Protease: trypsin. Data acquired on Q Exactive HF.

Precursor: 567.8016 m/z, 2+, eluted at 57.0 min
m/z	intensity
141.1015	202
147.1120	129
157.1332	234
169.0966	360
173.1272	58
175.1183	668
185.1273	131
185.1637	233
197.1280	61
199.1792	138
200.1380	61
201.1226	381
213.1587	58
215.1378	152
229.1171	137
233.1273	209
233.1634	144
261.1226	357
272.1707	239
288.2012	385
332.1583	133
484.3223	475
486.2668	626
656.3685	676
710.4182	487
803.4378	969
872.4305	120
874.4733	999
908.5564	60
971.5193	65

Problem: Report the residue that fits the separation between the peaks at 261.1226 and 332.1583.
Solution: Subtraction gives 71.0357, which matches the residue mass of alanine (A) (71.0371).

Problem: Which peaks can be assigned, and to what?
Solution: y1 = 175.1183, y2 = 272.1707, y4 = 484.3223, y6 = 656.3685, y7 = 803.4378, y8 = 874.4733, y9 = 971.5193, y9(2+) = 486.2668, b2 = 261.1226, b3 = 332.1583, a2 = 233.1273, int(PA-CO) = 141.1015, int(PA) = 169.0966, int(LV-CO) = 185.1637, int(VP) = 197.1280, int(N(deam)L-CO) = 201.1226, int(LV) = 213.1587, int(N(deam)L) = 229.1171

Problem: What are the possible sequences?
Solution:
* YPAFGN(deam)LVPR [confident]

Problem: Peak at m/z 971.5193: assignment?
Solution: The ion at m/z 971.5193 is y9, corresponding to the last 9 residues (PAFGNLVPR), charge 1+.

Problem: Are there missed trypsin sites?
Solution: No missed cleavages.